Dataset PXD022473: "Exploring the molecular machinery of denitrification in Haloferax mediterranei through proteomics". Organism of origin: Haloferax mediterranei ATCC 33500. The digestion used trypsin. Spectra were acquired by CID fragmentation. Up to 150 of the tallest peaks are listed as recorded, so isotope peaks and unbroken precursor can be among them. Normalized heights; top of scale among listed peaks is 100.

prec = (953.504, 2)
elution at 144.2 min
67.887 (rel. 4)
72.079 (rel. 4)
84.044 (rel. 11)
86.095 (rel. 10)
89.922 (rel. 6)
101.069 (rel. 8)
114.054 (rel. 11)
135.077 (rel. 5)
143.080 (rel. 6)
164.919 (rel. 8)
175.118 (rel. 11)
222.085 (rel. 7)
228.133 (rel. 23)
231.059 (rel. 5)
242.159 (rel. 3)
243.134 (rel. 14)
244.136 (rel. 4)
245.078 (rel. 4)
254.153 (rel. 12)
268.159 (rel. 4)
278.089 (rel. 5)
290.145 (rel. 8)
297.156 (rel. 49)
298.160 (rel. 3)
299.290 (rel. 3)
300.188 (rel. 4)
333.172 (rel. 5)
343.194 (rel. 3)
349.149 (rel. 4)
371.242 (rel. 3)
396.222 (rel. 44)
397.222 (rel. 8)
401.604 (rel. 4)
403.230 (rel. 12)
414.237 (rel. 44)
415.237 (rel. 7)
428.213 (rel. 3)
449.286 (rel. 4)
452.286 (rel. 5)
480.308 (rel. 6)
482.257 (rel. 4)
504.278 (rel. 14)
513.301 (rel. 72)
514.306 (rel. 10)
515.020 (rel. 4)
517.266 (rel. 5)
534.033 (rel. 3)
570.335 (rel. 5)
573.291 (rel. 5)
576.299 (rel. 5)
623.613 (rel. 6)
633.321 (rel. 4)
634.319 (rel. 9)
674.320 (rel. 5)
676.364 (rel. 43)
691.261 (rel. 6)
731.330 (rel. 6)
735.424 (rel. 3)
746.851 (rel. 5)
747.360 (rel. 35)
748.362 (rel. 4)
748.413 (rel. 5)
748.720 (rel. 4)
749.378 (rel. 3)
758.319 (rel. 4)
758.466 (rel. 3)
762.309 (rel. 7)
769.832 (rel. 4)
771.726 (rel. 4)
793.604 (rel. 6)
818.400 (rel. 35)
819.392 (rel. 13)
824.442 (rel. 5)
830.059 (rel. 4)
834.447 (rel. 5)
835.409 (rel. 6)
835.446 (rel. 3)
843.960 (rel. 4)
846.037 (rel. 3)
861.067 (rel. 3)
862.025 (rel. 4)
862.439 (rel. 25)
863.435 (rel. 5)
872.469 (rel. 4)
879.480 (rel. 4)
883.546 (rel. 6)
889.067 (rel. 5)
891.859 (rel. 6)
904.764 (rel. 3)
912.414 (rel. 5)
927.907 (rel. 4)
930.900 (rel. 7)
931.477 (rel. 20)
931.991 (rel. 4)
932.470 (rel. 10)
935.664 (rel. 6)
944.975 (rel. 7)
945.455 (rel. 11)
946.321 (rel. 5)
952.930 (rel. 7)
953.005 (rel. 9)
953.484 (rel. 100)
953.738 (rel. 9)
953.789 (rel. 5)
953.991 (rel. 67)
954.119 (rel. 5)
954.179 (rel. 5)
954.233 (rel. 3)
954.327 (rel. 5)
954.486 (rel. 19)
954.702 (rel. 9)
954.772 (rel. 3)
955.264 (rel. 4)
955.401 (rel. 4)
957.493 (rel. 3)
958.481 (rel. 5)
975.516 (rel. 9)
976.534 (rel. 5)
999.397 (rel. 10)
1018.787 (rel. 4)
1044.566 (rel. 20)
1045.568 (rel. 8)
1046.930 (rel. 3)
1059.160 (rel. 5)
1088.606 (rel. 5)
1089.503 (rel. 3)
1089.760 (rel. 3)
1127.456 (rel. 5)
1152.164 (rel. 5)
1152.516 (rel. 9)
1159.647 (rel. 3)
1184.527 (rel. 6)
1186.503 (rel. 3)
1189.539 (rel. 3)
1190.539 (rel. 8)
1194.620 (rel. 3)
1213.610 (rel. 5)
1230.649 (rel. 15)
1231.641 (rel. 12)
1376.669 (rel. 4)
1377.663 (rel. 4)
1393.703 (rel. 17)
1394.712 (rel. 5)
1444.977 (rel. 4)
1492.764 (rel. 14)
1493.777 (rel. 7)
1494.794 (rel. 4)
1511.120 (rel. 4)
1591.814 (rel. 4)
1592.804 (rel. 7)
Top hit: (carb)-ALSVVYWLLANETLDR
Assignment confidence: fairly high
Mods: carbamylation on the N-terminus; Calculated monoisotopic mass: 1904.9996 Da; Explained intensity: 46%; Cleavages seen: 14 of 15; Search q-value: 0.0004
Explained peaks:
y1+ +R 175.118
y2+ +D 290.145
y3+ +L 403.230
y4+ +T 504.278
y5+ +E 633.321
y6+ +N 747.360
y7+ +A 818.400
y8+ +L 931.477
y9+ +L 1044.566
y10+ +W 1230.649
y11+ +Y 1393.703
y12+ +V 1492.764
y13+ +V 1591.814
b2+ +(carb)-AL 228.133
b4+ +SV 414.237
b5+ +V 513.301
b6+ +Y 676.364
b7+ +W 862.439
b8+ +L 975.516
b9+ +L 1088.606
b10+ +A 1159.647
y10-NH3+ 1213.610
y11-NH3+ 1376.669
b3-H2O+ 297.156
b4-H2O+ 396.222
a7+ 834.447
prec-NH3++ 944.975
LSV internal 300.188
LANE internal 428.213
imm. V 72.079
imm. E-H2O 84.044
imm. L/I 86.095
b3-H2O+ isotope 298.160
b4-H2O+ isotope 397.222
b4+ isotope 415.237
b5+ isotope 514.306
y6+ isotope 748.362
a7+ isotope 835.446
y9+ isotope 1045.568
y11-NH3+ isotope 1377.663
y11+ isotope 1394.712
y12+ isotope 1493.777